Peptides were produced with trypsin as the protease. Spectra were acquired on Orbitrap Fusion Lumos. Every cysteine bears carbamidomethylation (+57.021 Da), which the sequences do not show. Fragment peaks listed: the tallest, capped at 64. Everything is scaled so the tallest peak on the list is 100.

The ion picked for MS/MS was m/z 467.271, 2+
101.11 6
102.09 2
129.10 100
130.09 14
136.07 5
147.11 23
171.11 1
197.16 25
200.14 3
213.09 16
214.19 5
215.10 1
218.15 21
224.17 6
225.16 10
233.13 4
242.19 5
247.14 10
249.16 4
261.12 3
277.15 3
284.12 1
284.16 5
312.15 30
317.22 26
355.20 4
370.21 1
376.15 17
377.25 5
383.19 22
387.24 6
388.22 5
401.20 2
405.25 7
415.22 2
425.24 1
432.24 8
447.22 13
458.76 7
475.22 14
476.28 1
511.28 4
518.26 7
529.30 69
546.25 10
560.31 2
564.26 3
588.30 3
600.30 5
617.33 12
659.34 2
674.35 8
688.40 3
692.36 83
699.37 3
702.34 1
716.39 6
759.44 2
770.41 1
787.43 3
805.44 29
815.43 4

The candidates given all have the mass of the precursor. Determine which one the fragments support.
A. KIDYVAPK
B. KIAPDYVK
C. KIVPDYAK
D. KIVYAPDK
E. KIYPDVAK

Choose E, KIYPDVAK.

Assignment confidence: very high, 99%
Fragment matches:
- 101.11: a1
- 129.10: y1-18
- 130.09: y1-17
- 136.07: Y immonium
- 147.11: y1
- 171.11: internal VA
- 200.14: y2-18
- 213.09: internal PD
- 214.19: a2
- 215.10: internal DV
- 218.15: y2
- 224.17: b2-18
- 225.16: b2-17
- 233.13: internal YP-28
- 242.19: b2
- 249.16: internal IY-28
- 261.12: internal YP
- 277.15: internal IY
- 312.15: internal PDV
- 317.22: y3
- 376.15: internal YPD
- 377.25: a3
- 383.19: internal PDVA
- 387.24: b3-18
- 388.22: b3-17
- 405.25: b3
- 415.22: y4-17
- 432.24: y4
- 458.76: precursor-17^2
- 475.22: internal YPDV
- 511.28: y5-18
- 529.30: y5
- 600.30: b5-17
- 617.33: b5
- 674.35: y6-18
- 688.40: a6
- 692.36: y6
- 699.37: b6-17
- 716.39: b6
- 759.44: a7
- 770.41: b7-17
- 787.43: b7
- 805.44: y7